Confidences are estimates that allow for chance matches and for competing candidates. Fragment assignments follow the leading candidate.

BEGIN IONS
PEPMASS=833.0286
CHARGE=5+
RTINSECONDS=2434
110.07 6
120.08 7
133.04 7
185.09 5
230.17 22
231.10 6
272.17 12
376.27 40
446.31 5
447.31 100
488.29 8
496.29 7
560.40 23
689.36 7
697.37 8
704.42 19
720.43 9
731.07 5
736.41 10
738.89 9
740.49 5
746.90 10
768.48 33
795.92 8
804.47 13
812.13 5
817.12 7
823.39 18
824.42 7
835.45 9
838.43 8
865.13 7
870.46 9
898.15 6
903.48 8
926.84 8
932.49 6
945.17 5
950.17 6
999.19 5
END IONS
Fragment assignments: y1 at 376.27, y2 at 447.31, y3 at 560.40, y4 at 720.43, y5 at 835.45, b4++ at 488.29, b7++ at 697.37, b8++ at 746.90, b13+++ at 736.41, b15+++ at 817.12, b16+++ at 870.46, b17+++ at 903.48, b18+++ at 932.49, b20+++ at 999.19, b10-H2O++ at 838.43, ET internal at 231.10, imm. C(cam) at 133.04, intact tag at 230.17
Suggested sequence: (+229.16)-LK(+229.16)C(+57.02)DEW(+15.99)SVNSVGK(+229.16)IEC(+57.02)VSAETTEDC(+57.02)IAK(+229.16), 30% / something unlisted, 70%

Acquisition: The biological source of the sample is Homo sapiens. Sample details: material: vitreous humor. The proteins underwent trypsin digestion. Fragmentation by HCD; spectra measured on Orbitrap Exploris 480.